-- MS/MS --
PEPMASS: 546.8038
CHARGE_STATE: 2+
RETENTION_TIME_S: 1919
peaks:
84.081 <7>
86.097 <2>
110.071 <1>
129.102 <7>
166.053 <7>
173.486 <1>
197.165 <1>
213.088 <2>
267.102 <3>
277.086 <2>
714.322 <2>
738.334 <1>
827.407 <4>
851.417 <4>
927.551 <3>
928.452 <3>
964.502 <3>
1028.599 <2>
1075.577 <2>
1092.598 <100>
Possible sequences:
- KLIKDVTEM(+15.99) (prob. 90%)
Mods: oxidation on M9
Molecular formula: C47H85N11O16S
Calculated monoisotopic mass: 1091.5896 Da
Precursor mass error: +3.1 ppm
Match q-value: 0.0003
Protein: Laminin subunit beta-1 (LAMB1, P07942)
Location: 1255-1263
Organism: Homo sapiens
Order taken from the database: K4-E8
Peak annotations:
84.081,immonium K-NH3
86.097,immonium L/I
166.053,y1
277.086,y2-H2O
738.334,y6
851.417,y7
927.551,b8
964.502,y8
1092.598,precursor

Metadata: The sample analysed here came from Homo sapiens. Sample conditions: run type: fraction series; strain: SK-N-MC expressing HLA-A*02:01; material: cells; health: Ewing sarcoma; treatment: untreated; extract: HLA class I peptides (bb7.2 immunoprecipitation); fraction: 7. The peptides under study were measured in the absence of a protease digestion step. Run on Orbitrap Fusion.